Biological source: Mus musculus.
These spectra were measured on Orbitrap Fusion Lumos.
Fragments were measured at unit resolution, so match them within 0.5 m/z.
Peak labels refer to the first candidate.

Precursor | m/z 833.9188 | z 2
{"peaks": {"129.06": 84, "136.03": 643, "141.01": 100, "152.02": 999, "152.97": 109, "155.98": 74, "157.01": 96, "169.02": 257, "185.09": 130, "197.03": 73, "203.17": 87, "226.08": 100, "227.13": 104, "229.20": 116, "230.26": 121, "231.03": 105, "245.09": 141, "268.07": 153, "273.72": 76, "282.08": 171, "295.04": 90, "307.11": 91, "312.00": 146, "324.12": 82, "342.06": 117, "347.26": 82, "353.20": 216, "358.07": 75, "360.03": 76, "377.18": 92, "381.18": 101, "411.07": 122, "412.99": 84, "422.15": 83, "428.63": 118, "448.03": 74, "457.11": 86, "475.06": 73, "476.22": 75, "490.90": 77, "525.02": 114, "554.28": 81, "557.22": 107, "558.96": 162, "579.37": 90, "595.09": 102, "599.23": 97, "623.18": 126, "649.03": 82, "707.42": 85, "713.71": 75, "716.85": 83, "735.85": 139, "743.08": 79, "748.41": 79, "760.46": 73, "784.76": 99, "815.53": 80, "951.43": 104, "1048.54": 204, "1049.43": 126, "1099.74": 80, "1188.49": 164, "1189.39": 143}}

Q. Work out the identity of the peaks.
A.
ion	m/z
a2	169.02
a4	353.20
y10	1048.54
y12-H3PO4	1188.49
b3	268.07
y12-H3PO4 isotope	1189.39
y10 isotope	1049.43
y5	623.18
y3	411.07
y10++	525.02
y9	951.43
b4	381.18
y1-H2O	157.01
y9++	476.22
b2	197.03

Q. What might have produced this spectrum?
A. VPALAS[Phospho]PAGSLPDHVR (firm)

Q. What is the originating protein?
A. DNA (cytosine-5)-methyltransferase 1 (Dnmt1, P13864), residues 10 to 25.

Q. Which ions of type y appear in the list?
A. y3, y5, y9 and y10.

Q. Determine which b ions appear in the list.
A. b2, b3 and b4.

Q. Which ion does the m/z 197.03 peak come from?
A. Ion: b2. m/z: 197.03. Corresponds to the first 2 residues (VP), charge 1+.